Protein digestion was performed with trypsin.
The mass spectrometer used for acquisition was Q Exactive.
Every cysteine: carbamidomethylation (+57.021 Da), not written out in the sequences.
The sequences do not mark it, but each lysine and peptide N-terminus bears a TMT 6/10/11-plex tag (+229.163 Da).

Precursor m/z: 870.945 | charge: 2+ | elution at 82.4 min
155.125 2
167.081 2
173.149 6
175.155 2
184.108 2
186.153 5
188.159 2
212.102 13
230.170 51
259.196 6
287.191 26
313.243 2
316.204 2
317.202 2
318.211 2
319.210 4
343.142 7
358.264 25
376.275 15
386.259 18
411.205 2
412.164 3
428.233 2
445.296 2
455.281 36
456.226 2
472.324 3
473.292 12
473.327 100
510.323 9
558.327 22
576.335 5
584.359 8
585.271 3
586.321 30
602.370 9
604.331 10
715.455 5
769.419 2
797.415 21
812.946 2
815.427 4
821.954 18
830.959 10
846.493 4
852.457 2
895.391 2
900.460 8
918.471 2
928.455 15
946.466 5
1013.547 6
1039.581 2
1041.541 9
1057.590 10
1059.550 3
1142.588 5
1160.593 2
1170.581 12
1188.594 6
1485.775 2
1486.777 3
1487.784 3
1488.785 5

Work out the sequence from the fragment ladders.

Precursor m/z 870.945 at 2+ works out to 1739.875 Da neutral mass.

y ladder from the C-terminus, baseline water + proton = 19.018:
y1 376.275: +357.257 = K(+229.16)
y2 473.327: +97.052 = P
y3 602.370: +129.043 = E
y4 715.455: +113.085 = L/I
y5 846.493: +131.038 = M
y7 1057.590: +211.097 = a gap, perhaps N + P
MH+ minus the last y ion: 683.29 = an unresolved gap

b-ion ladder, read starting at the N-terminus, from a single proton (1.007):
b1 287.191: +286.184 = G with the terminal +229.16
b2 386.259: +99.068 = V
b? 895.391: +509.132 = an unresolved gap

b 386.259 plus y 1057.590 differs from the neutral mass plus two protons by 298.04 = an unresolved gap

From these steps alone: GV[gap 298.04][gap 211.097]MLEPK. Each L may be isoleucine.

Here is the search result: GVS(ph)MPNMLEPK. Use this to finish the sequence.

Gap 298.04 -> S(ph)M (298.039)
Gap 211.097 -> PN (211.096)
Whole peptide: calculated 1739.876 Da, measured 1739.875.

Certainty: firm, 99%
Peak labels: 184.108 = int(PN-28) | 212.102 = int(PN) | 230.170 = intact tag | 259.196 = a1 | 287.191 = b1 | 343.142 = int(MPN) | 358.264 = a2 | 376.275 = y1 | 386.259 = b2 | 455.281 = b3-98 | 456.226 = int(PNML) | 473.327 = y2 | 584.359 = y3-18 | 585.271 = int(PNMLE) | 586.321 = b4-98 | 602.370 = y3 | 715.455 = y4 | 797.415 = b6-98 | 821.954 = precursor-98^2+ | 846.493 = y5 | 895.391 = b6 | 928.455 = b7-98 | 1039.581 = y7-18 | 1041.541 = b8-98 | 1057.590 = y7 | 1170.581 = b9-98